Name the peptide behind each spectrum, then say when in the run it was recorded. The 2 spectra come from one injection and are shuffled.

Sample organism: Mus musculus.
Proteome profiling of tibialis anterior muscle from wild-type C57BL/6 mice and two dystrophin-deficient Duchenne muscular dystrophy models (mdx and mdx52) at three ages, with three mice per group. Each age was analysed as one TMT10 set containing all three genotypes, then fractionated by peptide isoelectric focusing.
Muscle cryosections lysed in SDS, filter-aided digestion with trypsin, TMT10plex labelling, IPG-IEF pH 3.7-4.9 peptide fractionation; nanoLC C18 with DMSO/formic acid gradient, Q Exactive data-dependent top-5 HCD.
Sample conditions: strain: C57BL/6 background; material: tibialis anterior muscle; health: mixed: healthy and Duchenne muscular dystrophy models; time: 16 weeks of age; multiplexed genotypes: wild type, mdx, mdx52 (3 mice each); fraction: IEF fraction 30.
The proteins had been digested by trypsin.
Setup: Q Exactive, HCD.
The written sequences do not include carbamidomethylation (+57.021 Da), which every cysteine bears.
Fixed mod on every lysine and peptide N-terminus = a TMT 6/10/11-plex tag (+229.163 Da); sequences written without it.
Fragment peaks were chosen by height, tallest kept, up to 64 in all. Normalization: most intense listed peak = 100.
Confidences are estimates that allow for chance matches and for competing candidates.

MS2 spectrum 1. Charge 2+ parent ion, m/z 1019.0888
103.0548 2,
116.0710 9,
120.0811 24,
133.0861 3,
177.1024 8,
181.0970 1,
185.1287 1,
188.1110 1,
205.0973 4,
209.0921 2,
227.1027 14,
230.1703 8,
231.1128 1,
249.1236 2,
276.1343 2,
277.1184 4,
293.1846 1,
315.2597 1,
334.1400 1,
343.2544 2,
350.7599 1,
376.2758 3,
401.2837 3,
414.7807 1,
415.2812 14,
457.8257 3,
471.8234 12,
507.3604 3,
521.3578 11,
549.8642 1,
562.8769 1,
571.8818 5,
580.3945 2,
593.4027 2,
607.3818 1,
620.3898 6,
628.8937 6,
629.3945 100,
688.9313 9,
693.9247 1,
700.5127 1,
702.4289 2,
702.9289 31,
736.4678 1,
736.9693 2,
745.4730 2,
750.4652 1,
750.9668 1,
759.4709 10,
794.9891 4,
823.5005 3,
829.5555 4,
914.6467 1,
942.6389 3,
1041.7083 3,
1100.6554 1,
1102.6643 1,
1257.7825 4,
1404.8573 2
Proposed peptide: LKEIVTN[+0.9840]FLAGFEP (near certain)
Fragment ions:
629.3945	b7++
702.9289	b8++
120.0811	Imm-F
227.1027	y2-H2O
759.4709	b9++
116.0710	y1
177.1024	GF-CO internal
230.1703	whole tag
620.3898	b7-H2O++
794.9891	b10++
205.0973	GF internal
1257.7825	b7
829.5555	b3
277.1184	FE internal
942.6389	b4
823.5005	b11++
1041.7083	b5
249.1236	FE-CO internal
276.1343	AGF internal
343.2544	b1
1404.8573	b8
334.1400	GFE internal
315.2597	a1
700.5127	b2
750.9668	b9-H2O++ M+1
693.9247	b8-H2O++
750.4652	b9-H2O++
185.1287	LA internal
914.6467	a4
Eluted at 61.5 min

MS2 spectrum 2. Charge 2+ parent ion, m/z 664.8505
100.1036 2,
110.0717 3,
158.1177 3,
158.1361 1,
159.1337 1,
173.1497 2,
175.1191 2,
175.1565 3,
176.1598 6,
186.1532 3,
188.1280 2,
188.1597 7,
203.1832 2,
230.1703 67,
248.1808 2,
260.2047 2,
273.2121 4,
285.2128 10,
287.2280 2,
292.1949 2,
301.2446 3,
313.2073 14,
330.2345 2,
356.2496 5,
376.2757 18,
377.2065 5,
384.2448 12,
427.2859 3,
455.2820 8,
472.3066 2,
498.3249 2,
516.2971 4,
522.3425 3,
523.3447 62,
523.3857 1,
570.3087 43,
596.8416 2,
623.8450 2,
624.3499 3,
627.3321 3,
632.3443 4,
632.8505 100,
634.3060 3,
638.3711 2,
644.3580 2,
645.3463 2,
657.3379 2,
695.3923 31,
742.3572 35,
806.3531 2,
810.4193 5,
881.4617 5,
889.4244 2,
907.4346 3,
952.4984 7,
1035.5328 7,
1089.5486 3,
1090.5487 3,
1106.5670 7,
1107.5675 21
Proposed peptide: M[+15.9949]AADGDFK (near certain)
Fragment ions:
632.8505	precursor-CH4SO++
230.1703	whole tag
523.3447	y2
570.3087	b4-CH4SO
742.3572	b6-CH4SO
695.3923	y4
376.2757	y1
384.2448	b2-CH4SO
455.2820	b3-CH4SO
952.4984	y7
810.4193	y5
377.2065	b1
881.4617	y6
627.3321	b5-CH4SO
634.3060	b4
889.4244	b7-CH4SO
638.3711	y3
806.3531	b6
Eluted at 29.6 min